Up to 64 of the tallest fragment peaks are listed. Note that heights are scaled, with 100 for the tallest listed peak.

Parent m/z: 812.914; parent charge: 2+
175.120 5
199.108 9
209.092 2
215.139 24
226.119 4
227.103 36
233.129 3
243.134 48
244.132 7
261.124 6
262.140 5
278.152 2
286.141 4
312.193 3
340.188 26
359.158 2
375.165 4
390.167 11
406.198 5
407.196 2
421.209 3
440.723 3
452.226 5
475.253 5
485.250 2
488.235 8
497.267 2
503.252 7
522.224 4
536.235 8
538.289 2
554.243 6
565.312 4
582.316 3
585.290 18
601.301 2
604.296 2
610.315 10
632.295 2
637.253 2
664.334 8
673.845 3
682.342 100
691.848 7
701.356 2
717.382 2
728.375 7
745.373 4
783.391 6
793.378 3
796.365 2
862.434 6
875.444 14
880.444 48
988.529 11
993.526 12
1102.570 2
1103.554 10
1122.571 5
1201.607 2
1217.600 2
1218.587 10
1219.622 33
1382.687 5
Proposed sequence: LEYPELPTPPPEDK, 99%
Mods: none
Intensity explained: 81%
Cleavages seen: 10 of 13
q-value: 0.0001
Observed mass: 1623.813 Da
Peak identities: 682.34 -> y6 | 243.13 -> b2 | 880.44 -> y8 | 227.10 -> int(PE) | 1219.62 -> y11 | 340.19 -> int(PEL) | 215.14 -> a2 | 585.29 -> y5 | 993.53 -> y9 | 390.17 -> int(EYP) | 610.32 -> y11(2+) | 199.11 -> int(PT) | 488.24 -> y4 | 664.33 -> y6-H2O | 536.24 -> int(PPPED) | 503.25 -> b4 | 691.85 -> y12(2+) | 244.13 -> y2-H2O | 261.12 -> int(YP) | 783.39 -> y7 | 862.43 -> y8-H2O | 1122.57 -> y10 | 406.20 -> b3 | 475.25 -> a4 | 262.14 -> y2 | 1382.69 -> y12 | 745.37 -> b6 | 440.72 -> y8(2+) | 233.13 -> int(YP-CO) | 312.19 -> int(LPT) | 421.21 -> int(PPPE) | 632.30 -> b5 | 538.29 -> int(PELPT) | 604.30 -> a5 | 717.38 -> a6 | 1201.61 -> y11-H2O | 497.27 -> y9(2+) | 209.09 -> int(PE-H2O)

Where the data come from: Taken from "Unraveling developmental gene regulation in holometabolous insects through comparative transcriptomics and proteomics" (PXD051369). The sample under study is from Bombyx mori. Developmental time course of the silkworm Bombyx mori covering egg, larval, pupal and adult stages, profiled by paired proteomics and 3' RNA-seq from the same whole-animal samples. Five pooled replicates per timepoint were measured by label-free single-shot proteomics to characterise stage-specific protein dynamics and compare them with transcripts and with Drosophila melanogaster. Sample details: material: whole animal; time: pupa, day 3 post-pupation; stage: pupa. Proteins were proteolysed with trypsin. The mass spectrometer used was Orbitrap Exploris 480, with HCD as the fragmentation method.